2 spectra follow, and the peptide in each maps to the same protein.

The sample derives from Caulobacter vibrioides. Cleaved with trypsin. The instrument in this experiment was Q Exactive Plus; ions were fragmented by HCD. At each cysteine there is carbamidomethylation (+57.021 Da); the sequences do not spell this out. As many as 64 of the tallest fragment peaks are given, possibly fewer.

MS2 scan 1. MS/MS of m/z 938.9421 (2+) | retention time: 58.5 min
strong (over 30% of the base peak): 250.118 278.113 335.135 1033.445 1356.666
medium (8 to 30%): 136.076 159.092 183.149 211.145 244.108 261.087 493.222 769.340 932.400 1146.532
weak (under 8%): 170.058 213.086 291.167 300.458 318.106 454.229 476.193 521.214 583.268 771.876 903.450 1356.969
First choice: NYGWPLITYGEEYSGK
Match confidence: almost certain
Labelled peaks:
  291.167 y3
  454.229 y4
  583.268 y5
  769.340 y7
  932.400 y8
  1033.445 y9
  1146.532 y10
  1356.666 y12
  771.876 y13(2+)
  278.113 b2
  335.135 b3
  521.214 b4
  261.087 b2-NH3
  318.106 b3-NH3
  250.118 a2
  493.222 a4
  183.149 int(PL-CO)
  211.145 int(PL)
  244.108 int(GW)
  136.076 imm. Y
  159.092 imm. W

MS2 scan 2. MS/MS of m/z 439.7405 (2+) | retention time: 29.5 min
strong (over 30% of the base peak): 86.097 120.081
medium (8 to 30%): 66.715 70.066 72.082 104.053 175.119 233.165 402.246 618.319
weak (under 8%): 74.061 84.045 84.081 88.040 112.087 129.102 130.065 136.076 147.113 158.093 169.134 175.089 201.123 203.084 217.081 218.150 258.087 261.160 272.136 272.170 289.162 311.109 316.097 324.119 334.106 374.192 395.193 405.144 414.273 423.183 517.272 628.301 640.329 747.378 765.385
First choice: LFTDIGGR
Match confidence: almost certain
Labelled peaks:
  175.119 y1
  289.162 y3
  402.246 y4
  517.272 y5
  618.319 y6
  765.385 y7
  261.160 b2
  158.093 y1-NH3
  272.136 y3-NH3
  747.378 y7-H2O
  374.192 y7-H2O(2+)
  233.165 a2
  217.081 int(TD)
  74.061 imm. T
  86.097 imm. L/I
  88.040 imm. D
  112.087 imm. R-NH3
  120.081 imm. F

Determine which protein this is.
Glucose / sorbosone dehydrogenase (CCNA_01575, A0A0H3C7S1).

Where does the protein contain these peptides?
NYGWPLITYGEEYSGK (287-302), LFTDIGGR (371-378).

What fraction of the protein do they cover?
24 of 408 residues (6%).